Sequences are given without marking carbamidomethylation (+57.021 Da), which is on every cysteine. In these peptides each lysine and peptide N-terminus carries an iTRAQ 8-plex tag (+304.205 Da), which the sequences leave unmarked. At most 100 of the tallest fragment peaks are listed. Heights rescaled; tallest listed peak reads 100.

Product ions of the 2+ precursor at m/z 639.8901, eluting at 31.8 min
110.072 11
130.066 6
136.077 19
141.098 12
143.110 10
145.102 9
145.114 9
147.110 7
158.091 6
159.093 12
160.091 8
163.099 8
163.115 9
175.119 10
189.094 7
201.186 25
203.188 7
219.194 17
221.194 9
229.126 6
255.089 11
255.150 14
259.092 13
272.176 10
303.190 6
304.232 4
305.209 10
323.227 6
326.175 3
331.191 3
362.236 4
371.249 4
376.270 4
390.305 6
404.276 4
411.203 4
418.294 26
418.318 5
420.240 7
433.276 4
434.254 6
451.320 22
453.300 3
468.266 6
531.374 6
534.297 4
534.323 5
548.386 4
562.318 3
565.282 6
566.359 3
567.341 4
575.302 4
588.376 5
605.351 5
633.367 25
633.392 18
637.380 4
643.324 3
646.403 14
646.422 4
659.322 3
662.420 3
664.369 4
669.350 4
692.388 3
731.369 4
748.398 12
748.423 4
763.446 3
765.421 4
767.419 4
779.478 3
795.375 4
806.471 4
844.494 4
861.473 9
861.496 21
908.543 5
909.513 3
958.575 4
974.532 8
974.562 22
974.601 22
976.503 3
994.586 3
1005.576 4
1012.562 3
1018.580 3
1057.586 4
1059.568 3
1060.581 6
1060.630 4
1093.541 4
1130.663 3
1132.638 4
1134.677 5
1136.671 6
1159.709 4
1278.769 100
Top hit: ILDVYVPR [very high]
Modified residues: only the fixed ones; Chemical formula: C53[13C]7H99N14[15N]O15; Monoisotopic mass: 1277.7650 Da; Mass error: +0.5 ppm; Bonds covered: 7 of 7; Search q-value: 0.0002
Peak identities:
136.077: imm(Y)
158.091: y1-NH3
175.119: y1
272.176: y2
305.209: tag ion
390.305: a1
418.294: b1
531.374: b2
534.297: y4
633.367: y5
646.403: b3
731.369: y6-NH3
748.398: y6
861.473: y7
908.543: b5
1278.769: parent

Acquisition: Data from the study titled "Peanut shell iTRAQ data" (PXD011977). Taxon: Arachis hypogaea. The sample: run type: fraction series; material: shell; extract: high-pH reversed-phase peptide fraction; itraq channels: mixed treatment conditions. Protease for the digest: trypsin. Mass spectrometer used: TripleTOF 5600.